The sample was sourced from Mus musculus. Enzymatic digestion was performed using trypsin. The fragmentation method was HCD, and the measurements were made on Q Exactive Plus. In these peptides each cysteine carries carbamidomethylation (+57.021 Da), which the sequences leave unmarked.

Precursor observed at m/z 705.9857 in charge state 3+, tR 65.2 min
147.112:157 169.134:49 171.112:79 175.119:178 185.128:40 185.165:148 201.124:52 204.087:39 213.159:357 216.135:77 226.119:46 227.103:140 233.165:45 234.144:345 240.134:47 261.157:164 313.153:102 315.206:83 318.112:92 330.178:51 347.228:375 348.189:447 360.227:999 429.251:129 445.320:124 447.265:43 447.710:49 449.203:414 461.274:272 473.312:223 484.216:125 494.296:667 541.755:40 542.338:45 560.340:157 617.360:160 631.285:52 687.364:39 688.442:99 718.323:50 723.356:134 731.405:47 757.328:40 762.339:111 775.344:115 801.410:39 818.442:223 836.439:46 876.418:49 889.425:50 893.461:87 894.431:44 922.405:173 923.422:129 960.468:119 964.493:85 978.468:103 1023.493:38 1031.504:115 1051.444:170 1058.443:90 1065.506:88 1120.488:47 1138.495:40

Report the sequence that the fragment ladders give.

With a charge of 3+, the precursor at m/z 705.9857 amounts to 2114.935 Da as a neutral molecule.

Starting from water plus a proton (19.018), the y series reads from the C-terminus:
y1 147.112: +128.094 = K
y2 261.157: +114.045 = N
y3 348.189: +87.032 = S
y4 461.274: +113.085 = L/I
y5 560.340: +99.066 = V
y6 617.360: +57.020 = G
y7 731.405: +114.045 = N
y8 818.442: +87.037 = S
y9 978.468: +160.026 = C(+57.02)
y10 1065.506: +87.038 = S
Subtract the last y ion from the whole peptide (MH+): 1050.44 = residues left unassigned

Reading the b ions from the N-terminus, with a proton (1.007) as the start:
b(n) 484.216: +483.209 = residues left unassigned
b(n) 631.285: +147.069 = F
b(n) 718.323: +87.038 = S
b(n) 775.344: +57.021 = G
b(n) 922.405: +147.061 = F
b(n) 1051.444: +129.039 = E
b(n) 1138.495: +87.051 = S

Result: {483.209}FSGFESCSNGVLSNK, incomplete where a mass is shown. Any L could be I.

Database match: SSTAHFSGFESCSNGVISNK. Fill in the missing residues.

- SSTAH: calculated 483.208, observed 483.209
Whole peptide: calculated 2114.933 Da, measured 2114.935.

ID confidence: very strong, 99%
Fragment assignments: y1 at 147.112, y2 at 261.157, y3 at 348.189, y4 at 461.274, y5 at 560.340, y6 at 617.360, y7 at 731.405, y8 at 818.442, y9 at 978.468, y10 at 1065.506, b5 at 484.216, b6 at 631.285, b7 at 718.323, b8 at 775.344, b9 at 922.405, b10 at 1051.444, b11 at 1138.495, y3-H2O at 330.178, y5-H2O at 542.338, y8-NH3 at 801.410, y9-H2O at 960.468, b8-H2O at 757.328, b11-H2O at 1120.488